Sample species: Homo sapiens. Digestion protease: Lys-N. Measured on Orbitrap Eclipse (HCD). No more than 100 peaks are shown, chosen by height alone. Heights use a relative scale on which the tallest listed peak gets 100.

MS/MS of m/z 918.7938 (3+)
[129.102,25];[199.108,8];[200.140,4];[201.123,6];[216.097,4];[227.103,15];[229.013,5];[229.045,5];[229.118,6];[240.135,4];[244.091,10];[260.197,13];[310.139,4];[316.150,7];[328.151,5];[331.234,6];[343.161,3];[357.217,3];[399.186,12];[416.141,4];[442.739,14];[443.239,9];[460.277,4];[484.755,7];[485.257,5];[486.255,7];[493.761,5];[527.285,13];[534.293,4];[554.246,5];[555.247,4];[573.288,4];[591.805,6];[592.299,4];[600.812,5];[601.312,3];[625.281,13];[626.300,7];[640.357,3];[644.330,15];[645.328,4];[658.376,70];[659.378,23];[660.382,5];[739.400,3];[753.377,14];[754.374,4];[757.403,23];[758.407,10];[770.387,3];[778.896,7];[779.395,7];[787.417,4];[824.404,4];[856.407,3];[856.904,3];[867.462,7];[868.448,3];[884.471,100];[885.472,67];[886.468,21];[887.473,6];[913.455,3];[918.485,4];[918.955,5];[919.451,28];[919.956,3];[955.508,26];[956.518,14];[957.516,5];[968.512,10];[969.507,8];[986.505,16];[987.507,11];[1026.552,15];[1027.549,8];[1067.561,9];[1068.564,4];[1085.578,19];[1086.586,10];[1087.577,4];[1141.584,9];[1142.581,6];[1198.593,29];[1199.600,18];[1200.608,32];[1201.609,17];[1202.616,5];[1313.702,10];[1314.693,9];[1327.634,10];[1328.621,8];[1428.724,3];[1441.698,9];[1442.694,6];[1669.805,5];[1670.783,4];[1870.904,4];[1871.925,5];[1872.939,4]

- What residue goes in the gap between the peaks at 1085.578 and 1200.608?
  The spacing of 115.030 matches aspartate (D), whose residue mass is 115.027.

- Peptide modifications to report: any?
  No, there is none to report.

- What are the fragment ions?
  199.108 -> PT internal | 200.140 -> AK internal | 201.123 -> TV internal | 216.097 -> NE-CO internal | 227.103 -> PE internal | 229.118 -> EV internal | 240.135 -> b2-H2O | 244.091 -> NE internal | 260.197 -> y2 | 310.139 -> EPT-H2O internal | 316.150 -> VES internal | 328.151 -> EPT internal | 331.234 -> y3 | 343.161 -> DLN internal | 357.217 -> b3 | 399.186 -> PTEA internal | 416.141 -> NEGD internal | 442.739 -> y8++ | 443.239 -> y8++ M+1 | 460.277 -> y4 | 484.755 -> b9-H2O++ | 485.257 -> b9-H2O++ M+1 | 486.255 -> b4 | 493.761 -> b9++ | 527.285 -> PTEAK internal | 534.293 -> b10-H2O++ | 554.246 -> PEPTE internal | 573.288 -> b5 | 591.805 -> b11-H2O++ | 592.299 -> b11-NH3++ | 600.812 -> b11++ | 601.312 -> b11++ M+1 | 625.281 -> PEPTEA internal | 640.357 -> y6-H2O | 644.330 -> b6 | 645.328 -> b6 M+1 | 658.376 -> y6 | 659.378 -> y6 M+1 | 660.382 -> y6 M+2 | 739.400 -> b7-H2O | 757.403 -> b7 | 758.407 -> b7 M+1 | 770.387 -> y7-NH3 | 778.896 -> b14++ | 779.395 -> b14++ M+1 | 787.417 -> y7 | 856.407 -> b16-NH3++ | 856.904 -> b16-NH3++ M+1 | 867.462 -> b8-H2O | 868.448 -> b8-NH3 | 884.471 -> y8 | 885.472 -> y8 M+1 | 886.468 -> y8 M+2 | 887.473 -> y8 M+3 | 955.508 -> y9 | 956.518 -> y9 M+1 | 957.516 -> y9 M+2 | 968.512 -> b9-H2O | 969.507 -> b9-H2O M+1 | 986.505 -> b9 | 987.507 -> b9 M+1 | 1026.552 -> y10 | 1027.549 -> y10 M+1 | 1067.561 -> b10-H2O | 1068.564 -> b10-H2O M+1 | 1085.578 -> b10 | 1086.586 -> b10 M+1 | 1141.584 -> y11 | 1142.581 -> y11 M+1 | 1198.593 -> y12 | 1199.600 -> y12 M+1 | 1200.608 -> b11 | 1201.609 -> b11 M+1 | 1202.616 -> b11 M+2 | 1313.702 -> b12 | 1327.634 -> y13 | 1441.698 -> y14 | 1442.694 -> y14 M+1 | 1669.805 -> y16 | 1870.904 -> b18

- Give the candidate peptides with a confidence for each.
  KEVESALQTVDLNEGDAAPEPTEAKL
Conf.: confident
Competing matches: none close

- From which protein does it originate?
  Breast carcinoma-amplified sequence 1 (BCAS1, O75363), residues 407 to 432.

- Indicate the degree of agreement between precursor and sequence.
  With a calculated m/z of 918.7942, the error comes to -0.4 ppm.

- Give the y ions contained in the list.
  y2, y3, y4, y6, y7, y8, y9, y10, y11, y12, y13, y14 and y16.